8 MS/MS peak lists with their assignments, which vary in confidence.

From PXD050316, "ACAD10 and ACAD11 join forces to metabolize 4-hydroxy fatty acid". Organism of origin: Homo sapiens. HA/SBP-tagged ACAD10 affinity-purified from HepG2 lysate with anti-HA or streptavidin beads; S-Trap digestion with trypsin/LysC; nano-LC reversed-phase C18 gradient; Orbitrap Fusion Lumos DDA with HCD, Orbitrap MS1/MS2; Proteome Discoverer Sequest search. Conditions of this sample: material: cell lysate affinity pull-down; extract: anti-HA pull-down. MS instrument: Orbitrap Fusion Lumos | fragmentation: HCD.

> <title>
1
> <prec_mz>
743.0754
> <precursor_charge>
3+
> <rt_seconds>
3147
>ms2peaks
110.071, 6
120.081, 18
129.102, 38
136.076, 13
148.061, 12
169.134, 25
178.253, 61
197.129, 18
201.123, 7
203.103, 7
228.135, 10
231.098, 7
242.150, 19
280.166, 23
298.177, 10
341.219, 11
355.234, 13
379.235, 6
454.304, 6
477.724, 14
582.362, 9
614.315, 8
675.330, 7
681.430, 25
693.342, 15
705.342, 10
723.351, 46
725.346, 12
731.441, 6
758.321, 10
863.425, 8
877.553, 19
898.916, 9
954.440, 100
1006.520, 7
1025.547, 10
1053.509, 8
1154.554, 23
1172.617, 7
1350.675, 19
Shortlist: {"LQLVQVPVPVTVPVATTSVEE plus a sodium ion in place of a proton (+21.982 Da), site not determined": 0.90}
From protein: Transcriptional repressor CTCF (CTCF, P49711)
Observed mass: 2226.204 Da
Marked peaks: y(1) = 148.061; y(7) = 758.321; y(9) = 954.440; y(10) = 1053.509; y(11) = 1154.554; y(13) = 1350.675; b(2) = 242.150; b(3) = 355.234; b(4) = 454.304; b(5) = 582.362; b(6) = 681.430; b(8) = 877.553; internal PVT-H2O = 280.166; internal PVT = 298.177; internal QLV = 341.219

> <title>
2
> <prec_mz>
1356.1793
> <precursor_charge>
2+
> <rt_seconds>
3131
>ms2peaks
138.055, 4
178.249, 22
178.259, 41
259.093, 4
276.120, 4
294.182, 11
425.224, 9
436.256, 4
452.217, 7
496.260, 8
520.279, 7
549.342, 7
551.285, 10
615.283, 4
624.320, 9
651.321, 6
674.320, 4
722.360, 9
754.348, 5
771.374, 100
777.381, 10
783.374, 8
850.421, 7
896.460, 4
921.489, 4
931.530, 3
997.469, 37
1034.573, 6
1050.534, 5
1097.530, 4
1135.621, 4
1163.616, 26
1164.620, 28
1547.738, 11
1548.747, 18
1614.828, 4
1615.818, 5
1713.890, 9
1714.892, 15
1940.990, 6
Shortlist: {"LPGLPAPSMGLEPPQEVPEPPVMAQE isolated at M+1": 0.90}
Modifications: none
Formula: C121H192N28O38S2
From protein: Protein SON (SON, P18583)
Observed mass: 2710.344 Da (M+1 peak)
Residues the ladder does not order: L1-A6, P7-G10, P13-E16, P18-E19, P21-A24, Q25-E26
Marked peaks: y(2) = 276.120; y(6) = 674.320; y(7) = 771.374; y(9) = 997.469; y(14) = 1547.738; b(6) = 549.342; b(10) = 921.489; b(11) = 1034.573; b(12) = 1163.616; b(16) = 1614.828; b(17) = 1713.890; y(2)-NH3 = 259.093; y(7)-NH3 = 754.348; a(12) = 1135.621; internal PPV = 294.182; internal PPVM = 425.224; internal PGLPA = 436.256; internal EPPQ = 452.217; internal PPVMA = 496.260; internal PEPPV = 520.279; internal PPQEV = 551.285; internal PSMGLE = 615.283; internal PPVMAQ = 624.320; internal PEPPVM = 651.321; b(12) isotope = 1164.620; y(14) isotope = 1548.747; b(16) isotope = 1615.818; b(17) isotope = 1714.892

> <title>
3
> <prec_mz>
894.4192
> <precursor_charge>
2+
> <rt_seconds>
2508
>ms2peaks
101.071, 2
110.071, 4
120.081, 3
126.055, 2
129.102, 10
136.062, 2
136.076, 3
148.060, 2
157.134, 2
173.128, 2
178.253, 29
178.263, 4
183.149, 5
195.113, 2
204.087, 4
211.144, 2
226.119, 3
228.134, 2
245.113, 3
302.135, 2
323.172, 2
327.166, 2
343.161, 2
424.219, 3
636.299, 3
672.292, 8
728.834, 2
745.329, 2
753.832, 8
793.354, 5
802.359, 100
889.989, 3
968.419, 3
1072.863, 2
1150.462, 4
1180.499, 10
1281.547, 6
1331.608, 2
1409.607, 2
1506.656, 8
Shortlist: {"ALPPQTPDESLGPSDLE with a sodium ion in place of a proton (+21.982 Da); the site is not settled": 0.40, "another sequence or form": 0.60}
Observed mass: 1786.824 Da
Marked peaks: y(1) = 148.060; y(9) = 968.419; y(11) = 1180.499; y(12) = 1281.547; y(13) = 1409.607; y(14) = 1506.656; a(2) = 157.134; imm Q = 101.071

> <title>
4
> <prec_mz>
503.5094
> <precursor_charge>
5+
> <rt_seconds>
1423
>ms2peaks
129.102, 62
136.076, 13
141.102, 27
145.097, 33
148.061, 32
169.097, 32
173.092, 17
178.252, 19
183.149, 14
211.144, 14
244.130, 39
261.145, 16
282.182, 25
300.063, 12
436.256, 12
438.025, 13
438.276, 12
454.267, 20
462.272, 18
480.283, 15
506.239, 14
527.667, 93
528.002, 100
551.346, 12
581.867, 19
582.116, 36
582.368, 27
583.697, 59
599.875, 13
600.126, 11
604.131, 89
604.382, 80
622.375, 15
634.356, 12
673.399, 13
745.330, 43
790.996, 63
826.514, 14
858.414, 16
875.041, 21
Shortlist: {"TAPLAPTIPAPAEKTPVKKKAKKAG": 0.60, "another sequence or form": 0.40}
Observed mass: 2512.511 Da
Marked peaks: y(15)++ = 790.996; y(15)+++ = 527.667; y(16)++ = 826.514; y(16)+++ = 551.346; y(17)++ = 875.041; y(17)+++ = 583.697; b(2) = 173.092; b(5) = 454.267; b(5)-H2O = 436.256; b(7)-H2O = 634.356; a(2) = 145.097; internal APL = 282.182; internal PLAPT = 480.283; y(15)+++ isotope = 528.002

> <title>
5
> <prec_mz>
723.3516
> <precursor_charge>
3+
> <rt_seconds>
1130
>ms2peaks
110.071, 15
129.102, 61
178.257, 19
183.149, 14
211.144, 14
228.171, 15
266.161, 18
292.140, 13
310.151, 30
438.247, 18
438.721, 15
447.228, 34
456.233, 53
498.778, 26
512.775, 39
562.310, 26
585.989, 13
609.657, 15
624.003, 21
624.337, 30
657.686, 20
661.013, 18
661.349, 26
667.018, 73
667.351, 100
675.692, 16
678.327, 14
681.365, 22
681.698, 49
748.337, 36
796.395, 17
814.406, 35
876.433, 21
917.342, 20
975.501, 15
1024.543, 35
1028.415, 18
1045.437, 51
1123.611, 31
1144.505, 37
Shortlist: {"ATHKTSTSPIVKSFNRNEC[Trioxidation]": 0.30, "another sequence or form": 0.70}
Observed mass: 2167.033 Da
Marked peaks: y(7) = 917.342; y(8) = 1045.437; y(9) = 1144.505; b(3) = 310.151; b(4) = 438.247; b(8) = 814.406; b(9)++ = 456.233; b(10) = 1024.543; b(10)++ = 512.775; b(11) = 1123.611; b(11)++ = 562.310; y(8)-NH3 = 1028.415; b(3)-H2O = 292.140; b(8)-H2O = 796.395; b(9)-H2O++ = 447.228; internal PI-CO = 183.149; internal PI = 211.144; internal VK = 228.171; internal HK = 266.161; imm H = 110.071

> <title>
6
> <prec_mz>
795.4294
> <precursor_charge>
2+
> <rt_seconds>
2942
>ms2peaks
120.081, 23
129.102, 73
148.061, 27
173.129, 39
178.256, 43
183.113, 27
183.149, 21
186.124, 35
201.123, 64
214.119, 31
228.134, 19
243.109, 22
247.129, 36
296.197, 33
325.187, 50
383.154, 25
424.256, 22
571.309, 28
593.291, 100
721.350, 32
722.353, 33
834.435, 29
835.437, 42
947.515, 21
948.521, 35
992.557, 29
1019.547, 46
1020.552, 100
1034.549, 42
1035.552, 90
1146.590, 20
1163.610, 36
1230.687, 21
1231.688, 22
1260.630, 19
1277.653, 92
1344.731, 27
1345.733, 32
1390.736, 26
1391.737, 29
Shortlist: no confident match
Observed mass: 1588.844 Da

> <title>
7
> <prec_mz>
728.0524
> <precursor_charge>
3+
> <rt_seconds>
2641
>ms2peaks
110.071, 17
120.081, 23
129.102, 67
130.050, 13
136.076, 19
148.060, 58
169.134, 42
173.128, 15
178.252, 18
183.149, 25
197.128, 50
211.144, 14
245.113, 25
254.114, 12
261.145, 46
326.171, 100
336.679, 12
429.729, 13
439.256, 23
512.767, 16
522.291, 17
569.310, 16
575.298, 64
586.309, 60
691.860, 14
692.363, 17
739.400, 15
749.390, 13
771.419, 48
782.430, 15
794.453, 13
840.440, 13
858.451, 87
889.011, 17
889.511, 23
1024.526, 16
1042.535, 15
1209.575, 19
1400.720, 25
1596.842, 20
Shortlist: {"M[Oxidation]RSALPVSPSISSAPVPVEIE": 0.99}
Modifications: oxidation on M1
Formula: C95H160N24O32S
From protein: Band 4.1-like protein 5 (EPB41L5, Q9HCM4)
Observed mass: 2181.135 Da
Peptide ends: one end was not made by the enzyme
Residues the ladder does not order: M1-L5, P9-S10, I11-A14, P17-E19
Marked peaks: y(1) = 148.060; y(2) = 261.145; y(5) = 586.309; y(7) = 782.430; b(5) = 575.298; b(6)++ = 336.679; b(7) = 771.419; b(8) = 858.451; b(8)++ = 429.729; b(10) = 1042.535; b(14) = 1400.720; b(15)++ = 749.390; b(16) = 1596.842; y(1)-H2O = 130.050; b(8)-CH4SO = 794.453; b(8)-H2O = 840.440; b(10)-H2O = 1024.526; b(10)-H2O++ = 512.767; b(11)-H2O++ = 569.310; b(14)-H2O++ = 691.860; internal PV-CO = 169.134; internal LP-CO = 183.149; internal PV = 197.128; internal LP = 211.144; internal PVE = 326.171; internal PVEI = 439.256; internal PVPVE = 522.291; b(14)-H2O++ isotope = 692.363

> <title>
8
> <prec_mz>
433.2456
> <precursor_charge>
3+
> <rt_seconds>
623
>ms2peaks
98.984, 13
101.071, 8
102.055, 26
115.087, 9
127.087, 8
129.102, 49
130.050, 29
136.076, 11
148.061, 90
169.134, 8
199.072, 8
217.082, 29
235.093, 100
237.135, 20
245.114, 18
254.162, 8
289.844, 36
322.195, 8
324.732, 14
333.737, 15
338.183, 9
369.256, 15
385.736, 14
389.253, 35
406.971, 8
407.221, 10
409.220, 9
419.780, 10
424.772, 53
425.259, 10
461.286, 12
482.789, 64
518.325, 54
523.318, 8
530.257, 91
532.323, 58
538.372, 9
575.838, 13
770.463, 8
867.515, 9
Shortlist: {"AAKRKASGPPVSE": 0.90}
Modifications: none
Formula: C55H96N18O18
From protein: Histone H1.4 (H1-4, P10412)
Observed mass: 1296.715 Da
Peptide ends: one end was not made by the enzyme
Residues the ladder does not order: A1-G8
Marked peaks: y(1) = 148.061; y(2) = 235.093; b(8) = 770.463; b(8)++ = 385.736; b(9) = 867.515; b(10)++ = 482.789; b(11)++ = 532.323; b(12)++ = 575.838; y(1)-H2O = 130.050; y(2)-H2O = 217.082; b(3)-H2O++ = 127.087; b(9)-H2O++ = 425.259; b(11)-H2O++ = 523.318; a(2) = 115.087; imm E = 102.055